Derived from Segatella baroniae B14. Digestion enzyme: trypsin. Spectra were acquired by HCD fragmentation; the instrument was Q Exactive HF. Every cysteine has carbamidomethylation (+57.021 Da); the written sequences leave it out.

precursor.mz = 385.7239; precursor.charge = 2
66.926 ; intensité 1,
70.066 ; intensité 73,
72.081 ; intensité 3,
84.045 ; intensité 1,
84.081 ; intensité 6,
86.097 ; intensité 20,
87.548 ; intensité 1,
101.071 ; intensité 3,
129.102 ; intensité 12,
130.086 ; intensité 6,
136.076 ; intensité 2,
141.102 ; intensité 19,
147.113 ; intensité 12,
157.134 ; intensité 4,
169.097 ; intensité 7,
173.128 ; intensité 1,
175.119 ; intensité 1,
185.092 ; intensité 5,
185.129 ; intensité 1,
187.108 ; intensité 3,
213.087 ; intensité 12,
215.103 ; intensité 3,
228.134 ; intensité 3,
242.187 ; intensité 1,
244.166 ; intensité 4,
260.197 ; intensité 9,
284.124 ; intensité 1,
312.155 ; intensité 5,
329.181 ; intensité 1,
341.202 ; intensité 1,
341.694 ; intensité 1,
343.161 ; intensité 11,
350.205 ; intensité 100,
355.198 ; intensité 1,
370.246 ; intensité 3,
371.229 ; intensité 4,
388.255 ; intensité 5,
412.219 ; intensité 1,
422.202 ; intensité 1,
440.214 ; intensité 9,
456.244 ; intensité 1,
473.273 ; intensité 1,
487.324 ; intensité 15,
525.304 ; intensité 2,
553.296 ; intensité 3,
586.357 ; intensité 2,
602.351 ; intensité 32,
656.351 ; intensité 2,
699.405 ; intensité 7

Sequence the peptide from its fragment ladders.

The precursor at m/z 385.7239 with charge 2+ has a neutral mass of 769.433 Da.

With water plus a proton (19.018) as the starting point, the y ladder from the C-terminus reads:
y1 147.113: +128.095 = K
y2 260.197: +113.084 = L/I
y3 388.255: +128.058 = Q
y4 487.324: +99.069 = V
y5 602.351: +115.027 = D
y6 699.405: +97.054 = P
Step from the last y ion to MH+: 71.04 = A

b ions: N-terminus first, starting mass one proton (1.007):
b2 169.097: +168.090 = tentatively A + P, order unknown
b3 284.124: +115.027 = D

The matched sequence, APDVQLK, has a theoretical mass of 769.433 Da. Caveat: nothing in these steps tells L from I.

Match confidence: 0.99
Peaks accounted for: 70.07 -> imm P; 72.08 -> imm V; 84.05 -> imm Q-17; 84.08 -> imm K-17; 86.10 -> imm L/I; 101.07 -> imm Q; 129.10 -> y1-18; 130.09 -> y1-17; 141.10 -> a2; 147.11 -> y1; 169.10 -> b2; 185.09 -> int PD-28; 187.11 -> int DV-28; 213.09 -> int PD; 215.10 -> int DV; 228.13 -> int VQ; 242.19 -> y2-18; 244.17 -> y4^2; 260.20 -> y2; 284.12 -> b3; 312.16 -> int PDV; 341.20 -> y6-18^2; 341.69 -> y6-17^2; 343.16 -> int DVQ; 350.21 -> y6^2; 370.25 -> y3-18; 371.23 -> y3-17; 388.26 -> y3; 440.21 -> int PDVQ; 456.24 -> int DVQL; 487.32 -> y4; 553.30 -> int PDVQL; 602.35 -> y5; 699.41 -> y6